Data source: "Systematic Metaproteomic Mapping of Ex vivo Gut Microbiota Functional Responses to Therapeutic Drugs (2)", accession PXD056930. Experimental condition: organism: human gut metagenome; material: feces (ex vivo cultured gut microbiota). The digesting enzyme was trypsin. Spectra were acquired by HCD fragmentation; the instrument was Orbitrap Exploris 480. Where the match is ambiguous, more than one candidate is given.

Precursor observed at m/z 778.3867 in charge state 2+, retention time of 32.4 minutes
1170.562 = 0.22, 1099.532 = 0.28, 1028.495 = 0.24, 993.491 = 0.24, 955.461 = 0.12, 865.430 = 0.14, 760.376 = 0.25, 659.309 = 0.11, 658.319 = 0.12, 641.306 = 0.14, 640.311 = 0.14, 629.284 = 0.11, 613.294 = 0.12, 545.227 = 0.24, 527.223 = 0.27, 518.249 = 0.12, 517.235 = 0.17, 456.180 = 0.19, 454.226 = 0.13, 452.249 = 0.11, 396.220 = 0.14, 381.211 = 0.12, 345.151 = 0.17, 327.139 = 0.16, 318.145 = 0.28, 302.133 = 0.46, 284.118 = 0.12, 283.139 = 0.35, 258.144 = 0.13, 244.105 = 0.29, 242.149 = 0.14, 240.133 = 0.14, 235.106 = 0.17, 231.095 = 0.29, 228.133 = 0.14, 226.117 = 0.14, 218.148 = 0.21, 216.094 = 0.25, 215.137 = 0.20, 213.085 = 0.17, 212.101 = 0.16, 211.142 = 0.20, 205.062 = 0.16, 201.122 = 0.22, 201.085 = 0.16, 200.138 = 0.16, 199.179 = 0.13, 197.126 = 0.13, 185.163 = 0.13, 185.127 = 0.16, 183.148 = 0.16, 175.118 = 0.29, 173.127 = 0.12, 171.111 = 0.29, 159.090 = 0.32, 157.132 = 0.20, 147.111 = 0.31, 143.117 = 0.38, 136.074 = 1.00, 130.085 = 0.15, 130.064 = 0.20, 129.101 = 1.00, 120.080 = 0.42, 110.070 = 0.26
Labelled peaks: [(147.111, "y1+"), (218.148, "y2+"), (381.211, "y3+"), (452.249, "y4+"), (865.430, "y8+"), (1028.495, "y9+"), (1099.532, "y10+"), (1170.562, "y11+"), (171.111, "b2+"), (258.144, "b3+"), (129.101, "y1-H2O+"), (130.085, "y1-NH3+"), (200.138, "y2-H2O+"), (201.122, "y2-NH3+"), (641.306, "y12-NH3++"), (240.133, "b3-H2O+"), (143.117, "a2+"), (242.149, "int GLA"), (136.074, "Imm-Y")]
Match: GLSQAAYNEGLAYAK, probability 99%
PTMs: none
Error: -5.8 ppm
Termini: one end was not made by the enzyme
Order taken from the database: G1-L2, N8-L11